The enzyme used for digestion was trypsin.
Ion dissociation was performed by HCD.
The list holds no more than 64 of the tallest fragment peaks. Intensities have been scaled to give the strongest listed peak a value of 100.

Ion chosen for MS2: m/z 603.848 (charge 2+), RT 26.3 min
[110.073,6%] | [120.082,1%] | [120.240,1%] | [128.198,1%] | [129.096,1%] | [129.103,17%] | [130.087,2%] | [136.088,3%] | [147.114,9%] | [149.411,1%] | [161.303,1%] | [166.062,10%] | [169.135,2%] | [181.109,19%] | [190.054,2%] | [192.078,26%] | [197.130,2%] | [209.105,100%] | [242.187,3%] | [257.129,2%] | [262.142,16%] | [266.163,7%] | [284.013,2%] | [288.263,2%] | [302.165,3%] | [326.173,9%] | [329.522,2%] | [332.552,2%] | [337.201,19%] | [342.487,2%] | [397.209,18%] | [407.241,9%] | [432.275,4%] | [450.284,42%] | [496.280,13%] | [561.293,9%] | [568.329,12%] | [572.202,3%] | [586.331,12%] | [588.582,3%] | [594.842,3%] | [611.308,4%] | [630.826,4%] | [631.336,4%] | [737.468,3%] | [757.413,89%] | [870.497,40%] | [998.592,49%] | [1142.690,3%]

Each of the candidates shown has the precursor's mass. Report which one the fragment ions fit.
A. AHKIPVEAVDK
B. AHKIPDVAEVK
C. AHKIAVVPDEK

A.

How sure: 0.99
Fragment assignments: 209.11 b2; 757.41 y7; 998.59 y9; 450.28 b4; 870.50 y8; 337.20 b3; 181.11 a2; 397.21 internal-PVEA; 129.10 y1-H2O; 262.14 y2; 496.28 internal-PVEAV; 568.33 y10 2+; 147.11 y1; 326.17 internal-PVE; 561.29 y5; 266.16 internal-HK; 110.07 imm(H); 432.28 b4-H2O; 611.31 internal-PVEAVD; 242.19 internal-KI; 594.84 precursor-H2O 2+; 197.13 internal-PV; 130.09 y1-NH3; 169.14 internal-PV-CO